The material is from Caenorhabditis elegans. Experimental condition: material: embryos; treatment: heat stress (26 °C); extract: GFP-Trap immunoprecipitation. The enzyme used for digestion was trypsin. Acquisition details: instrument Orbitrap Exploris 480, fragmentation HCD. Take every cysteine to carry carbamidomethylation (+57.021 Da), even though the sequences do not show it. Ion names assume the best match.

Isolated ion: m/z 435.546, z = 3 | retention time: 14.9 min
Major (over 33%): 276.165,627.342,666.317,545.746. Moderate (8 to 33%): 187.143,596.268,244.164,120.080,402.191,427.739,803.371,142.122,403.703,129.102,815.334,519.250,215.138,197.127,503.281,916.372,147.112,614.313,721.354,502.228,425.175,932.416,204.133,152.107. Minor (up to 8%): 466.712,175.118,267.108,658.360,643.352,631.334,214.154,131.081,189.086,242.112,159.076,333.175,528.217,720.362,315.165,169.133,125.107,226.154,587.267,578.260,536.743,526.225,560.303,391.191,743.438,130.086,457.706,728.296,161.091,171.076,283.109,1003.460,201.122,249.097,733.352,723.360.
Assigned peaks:
175.12,y_1 +R
276.17,y_2 +T
391.19,y_3 +D
519.25,y_4 +Q
666.32,y_5 +F
803.37,y_6 +H
402.19,y_6++
932.42,y_7 +E
466.71,y_7++
1003.46,y_8 +A
502.23,y_8++
545.75,y_9++ +S
596.27,y_10++ +T
215.14,b_2 +LT
457.71,y_7-H2O++
536.74,y_9-H2O++
587.27,y_10-H2O++
197.13,b_2-H2O
187.14,a_2
131.08,int. SA-CO
159.08,int. SA
161.09,int. TS-CO
171.08,int. TS-H2O
189.09,int. TS
249.10,int. EH-H2O
267.11,int. EH
425.18,int. SAEH
528.22,int. HFQD
120.08,immonium F
Rank 1: LTSAEHFQDTR 99%
Elemental formula: C55H85N17O20; Backbone bonds with an ion: 10 of 10; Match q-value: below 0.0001; From protein: NADPH-dependent diflavin oxidoreductase 1 (fre-1, M1ZMI3); Order taken from the database: none